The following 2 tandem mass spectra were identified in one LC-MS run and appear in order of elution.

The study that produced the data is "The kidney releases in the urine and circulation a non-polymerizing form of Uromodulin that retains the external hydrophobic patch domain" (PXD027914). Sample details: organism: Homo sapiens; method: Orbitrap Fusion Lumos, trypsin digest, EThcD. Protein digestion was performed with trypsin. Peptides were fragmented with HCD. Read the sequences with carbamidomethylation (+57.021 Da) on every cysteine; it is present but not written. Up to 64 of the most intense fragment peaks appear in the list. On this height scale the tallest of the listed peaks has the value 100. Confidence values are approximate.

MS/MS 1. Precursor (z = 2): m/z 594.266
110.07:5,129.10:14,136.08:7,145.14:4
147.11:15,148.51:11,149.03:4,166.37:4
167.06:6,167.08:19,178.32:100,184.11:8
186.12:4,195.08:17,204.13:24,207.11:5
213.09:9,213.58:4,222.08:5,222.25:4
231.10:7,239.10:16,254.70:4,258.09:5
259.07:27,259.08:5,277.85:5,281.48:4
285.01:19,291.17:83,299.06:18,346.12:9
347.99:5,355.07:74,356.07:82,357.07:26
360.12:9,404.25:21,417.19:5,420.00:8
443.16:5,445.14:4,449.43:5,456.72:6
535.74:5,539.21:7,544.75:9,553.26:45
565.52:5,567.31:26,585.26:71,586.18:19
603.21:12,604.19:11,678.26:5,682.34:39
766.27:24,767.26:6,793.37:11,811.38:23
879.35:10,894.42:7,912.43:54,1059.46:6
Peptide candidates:
1) QM[+15.9949]TEDYISGK (prob. 99%)
Modifications: oxidation on M2 | Calculated monoisotopic mass: 1186.5176 Da | Bond coverage: 9 of 9
Peaks accounted for: {"y1": 147.11, "y2": 204.13, "y3": 291.17, "y4": 404.25, "y5": 567.31, "y6": 682.34, "y7": 811.38, "y8": 912.43, "y8^2": 456.72, "y9": 1059.46, "y1-18": 129.10, "y2-18": 186.12, "y7-18": 793.37, "y8-18": 894.42, "b2-18": 258.09, "b2-17": 259.07, "b3-17": 360.12, "b5-18": 603.21, "b5-17": 604.19, "b6-18": 766.27, "b6-17": 767.26, "b7-18": 879.35, "parent-18^2": 585.26, "internal TE-18": 213.09, "internal TE": 231.10, "internal TED": 346.12, "imm Y": 136.08}

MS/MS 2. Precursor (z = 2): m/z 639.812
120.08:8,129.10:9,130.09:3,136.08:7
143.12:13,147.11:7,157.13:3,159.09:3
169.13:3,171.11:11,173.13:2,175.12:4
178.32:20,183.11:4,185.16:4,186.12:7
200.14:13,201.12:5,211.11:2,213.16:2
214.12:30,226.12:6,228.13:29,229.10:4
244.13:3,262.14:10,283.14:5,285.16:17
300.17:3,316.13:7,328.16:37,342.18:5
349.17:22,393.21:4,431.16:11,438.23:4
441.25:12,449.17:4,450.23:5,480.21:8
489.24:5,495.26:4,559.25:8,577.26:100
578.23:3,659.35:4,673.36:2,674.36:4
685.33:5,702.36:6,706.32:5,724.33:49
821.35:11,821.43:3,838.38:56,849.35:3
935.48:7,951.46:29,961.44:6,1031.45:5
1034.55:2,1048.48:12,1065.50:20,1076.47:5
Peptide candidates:
1) [+43.0058]-GLNLNFPMSDK (prob. 90%)
Modifications: carbamylation on the N-terminus | Calculated monoisotopic mass: 1277.6074 Da | Bond coverage: 9 of 10
Peaks accounted for: {"y1": 147.11, "y2": 262.14, "y3": 349.17, "y4": 480.21, "y5": 577.26, "y6": 724.33, "y7": 838.38, "y8": 951.46, "y9": 1065.50, "b2": 214.12, "b3": 328.16, "b4": 441.25, "b6": 702.36, "y1-18": 129.10, "y1-17": 130.09, "y2-18": 244.13, "y5-18": 559.25, "y6-18": 706.32, "y7-17": 821.35, "y9-17": 1048.48, "b6-17": 685.33, "a2": 186.12, "a3": 300.17, "a6": 674.36, "internal LN-28": 200.14, "internal LN": 228.13, "internal PM": 229.10, "internal PMS": 316.13, "internal NLN": 342.18, "internal PMSD": 431.16, "internal NLNF": 489.24, "imm F": 120.08}